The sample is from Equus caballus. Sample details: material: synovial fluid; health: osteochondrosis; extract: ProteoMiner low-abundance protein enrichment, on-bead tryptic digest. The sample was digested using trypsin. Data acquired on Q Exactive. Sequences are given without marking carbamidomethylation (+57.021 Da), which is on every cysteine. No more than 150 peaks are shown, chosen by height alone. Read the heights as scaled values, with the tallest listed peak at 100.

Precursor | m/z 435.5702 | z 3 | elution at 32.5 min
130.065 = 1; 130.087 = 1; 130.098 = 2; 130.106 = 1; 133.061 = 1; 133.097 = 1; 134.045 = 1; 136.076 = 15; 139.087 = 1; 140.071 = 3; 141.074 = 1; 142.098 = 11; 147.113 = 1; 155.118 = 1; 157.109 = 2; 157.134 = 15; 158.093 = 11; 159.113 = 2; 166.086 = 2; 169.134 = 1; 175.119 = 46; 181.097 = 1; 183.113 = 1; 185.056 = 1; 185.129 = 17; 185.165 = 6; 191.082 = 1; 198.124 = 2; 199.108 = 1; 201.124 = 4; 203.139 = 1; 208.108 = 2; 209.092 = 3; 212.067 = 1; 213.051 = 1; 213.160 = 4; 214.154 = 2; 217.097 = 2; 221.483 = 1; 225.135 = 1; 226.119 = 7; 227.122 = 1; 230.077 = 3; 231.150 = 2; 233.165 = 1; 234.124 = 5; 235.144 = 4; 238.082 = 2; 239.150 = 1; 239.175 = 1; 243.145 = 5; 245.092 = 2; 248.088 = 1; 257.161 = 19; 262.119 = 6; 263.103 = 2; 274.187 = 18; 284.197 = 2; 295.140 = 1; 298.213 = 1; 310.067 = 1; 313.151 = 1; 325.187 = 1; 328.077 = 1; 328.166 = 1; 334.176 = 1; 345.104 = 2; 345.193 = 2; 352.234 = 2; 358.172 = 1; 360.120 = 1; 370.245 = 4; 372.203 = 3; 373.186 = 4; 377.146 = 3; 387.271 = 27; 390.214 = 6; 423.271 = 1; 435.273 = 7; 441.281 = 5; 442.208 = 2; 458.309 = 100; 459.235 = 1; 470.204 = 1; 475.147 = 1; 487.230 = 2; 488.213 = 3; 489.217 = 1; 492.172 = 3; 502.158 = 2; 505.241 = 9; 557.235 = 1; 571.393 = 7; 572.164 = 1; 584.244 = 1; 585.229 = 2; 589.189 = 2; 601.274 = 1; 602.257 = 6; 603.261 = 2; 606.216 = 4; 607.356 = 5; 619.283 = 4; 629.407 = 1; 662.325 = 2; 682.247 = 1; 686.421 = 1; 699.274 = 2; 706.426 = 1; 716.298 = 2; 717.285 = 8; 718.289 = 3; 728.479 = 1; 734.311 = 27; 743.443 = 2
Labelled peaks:
mz,ion
175.119,y1+ +R
274.187,y2+ +V
387.271,y3+ +L
458.309,y4+ +A
571.393,y5+ +I
686.421,y6+ +D
243.145,b2+ +KN
390.214,b3+ +F
505.241,b4+ +D
619.283,b5+ +N
734.311,b6+ +D
157.109,y1-H2O+
158.093,y1-NH3+
257.161,y2-NH3+
370.245,y3-NH3+
441.281,y4-NH3+
225.135,b2-H2O+
226.119,b2-NH3+
372.203,b3-H2O+
373.186,b3-NH3+
487.230,b4-H2O+
488.213,b4-NH3+
601.274,b5-H2O+
602.257,b5-NH3+
716.298,b6-H2O+
717.285,b6-NH3+
157.134,int IA-CO
185.129,int IA
185.165,int LV-CO
213.160,int LV
230.077,int DN
234.124,int NF-CO
262.119,int NF
263.103,int FD
284.197,int ALV
298.213,int IAL
345.104,int DND
377.146,int NFD
492.172,int FDND
227.122,b2-NH3+ 13C
489.217,b4-NH3+ 13C
603.261,b5-NH3+ 13C
718.289,b6-NH3+ 13C
Rank 1: KNFDNDIALVR [very strong]
Modifications: none; Precursor error: +0.2 ppm; Intensity explained: 75%; Cleavages seen: 9 of 10; Neutral mass: 1303.689 Da; Residues the ladder does not order: K1-N2